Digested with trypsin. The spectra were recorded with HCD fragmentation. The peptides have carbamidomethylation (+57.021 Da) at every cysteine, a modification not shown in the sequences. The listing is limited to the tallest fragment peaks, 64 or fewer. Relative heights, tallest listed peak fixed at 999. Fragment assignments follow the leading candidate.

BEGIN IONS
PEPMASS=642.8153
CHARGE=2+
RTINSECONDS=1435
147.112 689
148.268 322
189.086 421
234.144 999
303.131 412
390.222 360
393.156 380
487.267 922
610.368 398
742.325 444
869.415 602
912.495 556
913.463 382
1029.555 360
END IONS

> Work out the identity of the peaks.
y1 = 147.11, b2 = 189.09, y2 = 234.14, b3 = 303.13, internal-NMF = 393.16, internal-IKNM = 487.27, y7 = 869.42

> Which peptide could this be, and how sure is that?
1. TSNIKNMFDSK: almost certain

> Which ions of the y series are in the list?
y1, y2 and y7.

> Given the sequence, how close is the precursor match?
By calculation the m/z is 642.8163, which means an error of -1.5 ppm.